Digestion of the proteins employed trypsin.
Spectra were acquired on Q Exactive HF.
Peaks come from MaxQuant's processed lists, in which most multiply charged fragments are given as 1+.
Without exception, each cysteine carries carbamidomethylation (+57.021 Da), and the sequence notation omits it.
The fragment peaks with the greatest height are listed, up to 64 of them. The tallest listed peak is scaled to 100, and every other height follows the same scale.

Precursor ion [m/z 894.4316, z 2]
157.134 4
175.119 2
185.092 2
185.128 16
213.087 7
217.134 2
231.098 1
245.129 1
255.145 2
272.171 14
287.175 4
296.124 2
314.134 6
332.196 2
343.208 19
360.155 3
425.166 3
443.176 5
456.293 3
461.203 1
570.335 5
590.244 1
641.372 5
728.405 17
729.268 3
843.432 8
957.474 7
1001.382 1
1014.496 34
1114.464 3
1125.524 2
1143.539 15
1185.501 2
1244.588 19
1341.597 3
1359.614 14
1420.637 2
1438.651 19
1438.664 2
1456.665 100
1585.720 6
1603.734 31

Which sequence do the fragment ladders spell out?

Precursor neutral mass is 1786.849 Da (m/z 894.4316, charge state 2+).

The y ions, taken from the C-terminus, build up from water plus a proton (19.018):
y1 175.119: +156.101 = R
y2 272.171: +97.052 = P
y3 343.208: +71.037 = A
y4 456.293: +113.085 = L/I
y5 570.335: +114.042 = N
y6 641.372: +71.037 = A
y7 728.405: +87.033 = S
y8 843.432: +115.027 = D
y9 957.474: +114.042 = N
y10 1014.496: +57.022 = G
y11 1143.539: +129.043 = E
y12 1244.588: +101.049 = T
y13 1359.614: +115.026 = D
y14 1456.665: +97.051 = P
y15 1603.734: +147.069 = F
Subtract the last y ion from the whole peptide (MH+): 184.12 = a gap that may be A + L/I (this step gives no order)

Beginning at a proton (1.007), read the b ions from the N-terminus:
b2 185.128: +184.121 = a gap that may be A + L/I (this step gives no order)
b3 332.196: +147.068 = F

What the steps support is <184.121>FPDTEGNDSANLAPR; they leave the rest open. L stands for leucine or isoleucine, which have the same mass.

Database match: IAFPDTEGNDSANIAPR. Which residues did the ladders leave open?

IA accounts for the 184.121 gap (calc. 184.121).
Peptide mass: 1786.849 Da (calculated).

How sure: confident
Matched peaks:
y14: 1456.665
y10: 1014.496
y15: 1603.734
y12: 1244.588
y3: 343.208
y14-H2O: 1438.651
y7: 728.405
b2: 185.128
y11: 1143.539
y13: 1359.614
y2: 272.171
y8: 843.432
int PD: 213.087
y9: 957.474
int PDT: 314.134
y15-H2O: 1585.720
y5: 570.335
int PDTE: 443.176
y6: 641.372
a2: 157.134
y13-H2O: 1341.597
int FPD: 360.155
y4: 456.293
b3: 332.196
int PDT-H2O: 296.124
y1: 175.119
int PD-CO: 185.092
y2-NH3: 255.145
y11-H2O: 1125.524
int FP-CO: 217.134
int TE: 231.098
int FPDT: 461.203
int FP: 245.129